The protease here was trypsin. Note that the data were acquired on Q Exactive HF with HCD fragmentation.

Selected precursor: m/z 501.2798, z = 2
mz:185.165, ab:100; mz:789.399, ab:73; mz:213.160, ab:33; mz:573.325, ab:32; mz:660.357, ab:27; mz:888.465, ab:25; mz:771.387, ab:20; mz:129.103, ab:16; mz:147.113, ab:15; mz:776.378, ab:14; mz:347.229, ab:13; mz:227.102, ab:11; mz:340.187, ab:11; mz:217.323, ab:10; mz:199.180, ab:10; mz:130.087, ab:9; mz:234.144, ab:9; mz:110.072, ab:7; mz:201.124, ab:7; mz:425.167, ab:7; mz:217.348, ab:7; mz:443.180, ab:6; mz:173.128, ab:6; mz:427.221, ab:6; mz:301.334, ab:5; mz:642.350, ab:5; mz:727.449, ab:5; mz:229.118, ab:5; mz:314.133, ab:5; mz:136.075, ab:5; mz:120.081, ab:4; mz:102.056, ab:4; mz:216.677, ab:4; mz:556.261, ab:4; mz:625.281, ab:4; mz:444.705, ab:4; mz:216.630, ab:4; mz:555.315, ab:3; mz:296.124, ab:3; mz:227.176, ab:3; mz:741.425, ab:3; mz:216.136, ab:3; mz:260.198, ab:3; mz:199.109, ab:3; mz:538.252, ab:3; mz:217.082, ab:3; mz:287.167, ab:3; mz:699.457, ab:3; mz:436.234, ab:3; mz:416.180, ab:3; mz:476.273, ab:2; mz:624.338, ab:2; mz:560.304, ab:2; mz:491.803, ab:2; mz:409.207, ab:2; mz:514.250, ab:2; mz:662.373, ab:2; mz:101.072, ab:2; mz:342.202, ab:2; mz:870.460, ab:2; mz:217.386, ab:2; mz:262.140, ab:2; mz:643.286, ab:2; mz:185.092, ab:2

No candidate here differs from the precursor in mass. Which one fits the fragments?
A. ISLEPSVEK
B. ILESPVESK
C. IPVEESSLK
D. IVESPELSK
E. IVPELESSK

Answer: D

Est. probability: 99%
Annotation:
185.17 a2
789.40 y7
213.16 b2
573.33 y5
660.36 y6
888.47 y8
771.39 y7-H2O
129.10 y1-H2O
147.11 y1
347.23 y3
227.10 internal PE
340.19 internal PEL
130.09 y1-NH3
234.14 y2
201.12 internal LS
443.18 internal ESPE
173.13 internal LS-CO
427.22 internal SPEL
642.35 y6-H2O
229.12 internal VE
314.13 internal ESP
102.06 immonium E
555.32 y5-H2O
296.12 internal ESP-H2O
216.14 y2-H2O
199.11 internal PE-CO
217.08 internal ES
287.17 y5++
476.27 y4
342.20 b3
870.46 y8-H2O
185.09 internal SP